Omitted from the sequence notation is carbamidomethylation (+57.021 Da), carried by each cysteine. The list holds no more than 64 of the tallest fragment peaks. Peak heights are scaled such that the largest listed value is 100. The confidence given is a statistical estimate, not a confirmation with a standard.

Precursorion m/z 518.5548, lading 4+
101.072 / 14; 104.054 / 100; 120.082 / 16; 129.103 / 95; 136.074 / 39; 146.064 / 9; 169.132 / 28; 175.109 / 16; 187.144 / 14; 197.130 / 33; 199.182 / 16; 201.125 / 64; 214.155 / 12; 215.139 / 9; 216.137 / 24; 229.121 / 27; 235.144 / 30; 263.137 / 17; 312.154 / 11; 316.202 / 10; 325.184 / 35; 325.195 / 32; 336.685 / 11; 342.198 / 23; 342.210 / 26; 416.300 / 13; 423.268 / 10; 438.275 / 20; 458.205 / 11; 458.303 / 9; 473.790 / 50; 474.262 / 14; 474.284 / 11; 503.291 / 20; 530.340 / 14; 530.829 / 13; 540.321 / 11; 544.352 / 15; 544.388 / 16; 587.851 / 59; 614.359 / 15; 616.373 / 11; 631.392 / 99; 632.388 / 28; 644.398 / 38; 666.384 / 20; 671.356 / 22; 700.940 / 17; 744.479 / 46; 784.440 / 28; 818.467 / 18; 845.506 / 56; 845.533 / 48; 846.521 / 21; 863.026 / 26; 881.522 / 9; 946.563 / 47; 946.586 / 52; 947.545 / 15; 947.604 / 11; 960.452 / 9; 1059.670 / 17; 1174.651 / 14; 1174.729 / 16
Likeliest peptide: MSKPVQLLDITTLSQLRK, 99%
Modifications: none | Intensity explained: 67% | Precursor neutral mass: 2070.190 Da | Order not shown by the fragments: M1-K3, P4-Q6, L16-K18
Labelled peaks:
104.05 imm(M)
631.39 y5
129.10 y1-H2O
201.13 internal LS
587.85 y10++
473.79 y8++
845.53 y7
946.56 y8
744.48 y6
644.40 y11++
197.13 internal PV
325.20 internal PVQ
632.39 y5 13C
169.13 internal PV-CO
784.44 b7
229.12 internal LD
863.03 y15++
342.21 internal LLD
216.14 internal SK
671.36 b6
438.28 internal PVQL
666.38 internal PVQLLD
1059.67 y9
700.94 y12++
544.35 y4
614.36 y5-NH3
101.07 imm(Q)
1174.65 y10
187.14 internal IT-CO
530.34 y9++
416.30 y3
474.28 y8++ 13C
316.20 y5++
423.27 y7++
215.14 internal IT

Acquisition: Source species: Vitis vinifera. Apoplastic fluid from vacuum-infiltrated leaves; proteins precipitated with ammonium acetate in methanol, separated by 1D gel into two fractions, in-gel trypsin digestion; nanoLC425 Eksigent coupled to a TripleTOF 6600, search against NCBI Vitis vinifera. Sample details: material: leaf apoplastic fluid; extract: apoplastic proteins, methanol/ammonium acetate precipitated, in-gel trypsin digest. The digestion used trypsin. Which instrument? TripleTOF 6600.